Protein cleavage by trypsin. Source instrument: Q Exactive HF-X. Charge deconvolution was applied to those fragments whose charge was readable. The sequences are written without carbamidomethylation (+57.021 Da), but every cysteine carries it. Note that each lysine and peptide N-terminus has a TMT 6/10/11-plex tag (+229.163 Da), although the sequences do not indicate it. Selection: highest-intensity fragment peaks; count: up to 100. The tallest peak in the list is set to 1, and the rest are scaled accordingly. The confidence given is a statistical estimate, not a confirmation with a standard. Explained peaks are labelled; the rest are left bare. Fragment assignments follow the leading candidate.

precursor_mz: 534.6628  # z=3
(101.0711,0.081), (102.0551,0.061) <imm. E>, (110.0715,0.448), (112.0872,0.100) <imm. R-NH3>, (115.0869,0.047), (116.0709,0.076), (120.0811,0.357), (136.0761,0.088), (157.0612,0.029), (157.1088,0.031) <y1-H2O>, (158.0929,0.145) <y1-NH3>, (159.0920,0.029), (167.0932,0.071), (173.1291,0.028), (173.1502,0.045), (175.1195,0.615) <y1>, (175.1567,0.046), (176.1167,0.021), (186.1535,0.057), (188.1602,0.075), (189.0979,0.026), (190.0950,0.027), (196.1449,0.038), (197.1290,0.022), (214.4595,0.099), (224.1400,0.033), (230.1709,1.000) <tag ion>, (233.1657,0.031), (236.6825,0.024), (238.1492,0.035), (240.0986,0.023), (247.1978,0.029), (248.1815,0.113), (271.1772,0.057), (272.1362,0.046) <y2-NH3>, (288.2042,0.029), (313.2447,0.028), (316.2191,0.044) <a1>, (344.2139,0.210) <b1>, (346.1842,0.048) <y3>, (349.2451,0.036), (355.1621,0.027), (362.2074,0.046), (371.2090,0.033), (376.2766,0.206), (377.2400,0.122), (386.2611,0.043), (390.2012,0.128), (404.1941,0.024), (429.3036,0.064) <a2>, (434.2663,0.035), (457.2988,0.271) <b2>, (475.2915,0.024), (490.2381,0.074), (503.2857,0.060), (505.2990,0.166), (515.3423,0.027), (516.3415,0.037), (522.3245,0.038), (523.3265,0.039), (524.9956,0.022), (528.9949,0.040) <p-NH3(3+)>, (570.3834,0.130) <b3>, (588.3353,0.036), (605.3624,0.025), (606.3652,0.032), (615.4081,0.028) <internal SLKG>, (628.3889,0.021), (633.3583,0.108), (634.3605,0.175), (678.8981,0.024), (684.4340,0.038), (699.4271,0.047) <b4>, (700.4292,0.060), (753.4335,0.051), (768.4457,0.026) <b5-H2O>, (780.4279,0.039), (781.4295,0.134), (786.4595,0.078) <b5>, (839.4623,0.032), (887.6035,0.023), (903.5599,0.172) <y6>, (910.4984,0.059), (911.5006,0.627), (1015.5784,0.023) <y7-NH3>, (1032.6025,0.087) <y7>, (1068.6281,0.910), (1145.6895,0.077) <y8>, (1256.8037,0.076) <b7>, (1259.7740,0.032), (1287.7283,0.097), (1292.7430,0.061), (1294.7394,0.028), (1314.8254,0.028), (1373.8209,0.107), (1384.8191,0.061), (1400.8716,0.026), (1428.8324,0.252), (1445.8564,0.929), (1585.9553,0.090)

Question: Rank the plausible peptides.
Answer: NLLESLKGNR
How sure: very high
Alternative assignments: none in contention